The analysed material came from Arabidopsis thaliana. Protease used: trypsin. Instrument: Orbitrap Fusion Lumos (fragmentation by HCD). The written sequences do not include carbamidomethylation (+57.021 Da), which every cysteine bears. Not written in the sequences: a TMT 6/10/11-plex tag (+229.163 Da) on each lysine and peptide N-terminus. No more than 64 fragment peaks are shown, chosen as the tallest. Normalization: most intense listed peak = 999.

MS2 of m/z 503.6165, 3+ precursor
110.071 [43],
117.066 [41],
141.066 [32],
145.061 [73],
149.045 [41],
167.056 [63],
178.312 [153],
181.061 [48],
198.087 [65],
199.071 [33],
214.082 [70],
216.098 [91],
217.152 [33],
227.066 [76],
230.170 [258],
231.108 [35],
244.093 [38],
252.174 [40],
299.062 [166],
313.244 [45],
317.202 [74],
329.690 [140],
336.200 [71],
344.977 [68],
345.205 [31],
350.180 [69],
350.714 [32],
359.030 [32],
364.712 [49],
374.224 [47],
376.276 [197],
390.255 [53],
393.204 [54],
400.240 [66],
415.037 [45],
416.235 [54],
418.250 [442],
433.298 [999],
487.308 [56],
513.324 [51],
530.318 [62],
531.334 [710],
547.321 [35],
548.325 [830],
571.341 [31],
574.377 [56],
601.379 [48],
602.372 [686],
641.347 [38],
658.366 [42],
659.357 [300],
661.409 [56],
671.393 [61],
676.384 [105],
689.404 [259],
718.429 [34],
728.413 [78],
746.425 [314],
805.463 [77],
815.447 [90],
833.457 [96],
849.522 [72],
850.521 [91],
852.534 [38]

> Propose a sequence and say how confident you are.
STIASGSQDGK [99%]

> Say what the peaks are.
117.066 = SG-28 internal; 145.061 = SG internal; 198.087 = SQ-18 internal; 216.098 = SQ internal; 217.152 = y2(2+); 230.170 = tag ion; 244.093 = QD internal; 317.202 = b1; 329.690 = y4-18(2+); 376.276 = y1; 390.255 = a2; 400.240 = b2-18; 418.250 = b2; 433.298 = y2; 513.324 = b3-18; 530.318 = y3-18; 531.334 = b3; 548.325 = y3; 574.377 = a4; 602.372 = b4; 658.366 = y4-18; 659.357 = y4-17; 661.409 = a5; 671.393 = b5-18; 676.384 = y4; 689.404 = b5; 718.429 = a6; 728.413 = b6-18; 746.425 = b6; 805.463 = a7; 815.447 = b7-18; 833.457 = b7

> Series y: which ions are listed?
y1, y2, y3 and y4.

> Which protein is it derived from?
Protein transport protein SEC13 homolog B (SEC13B, O64740), residues 227 to 237.

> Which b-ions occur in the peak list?
b1, b2, b3, b4, b5, b6 and b7.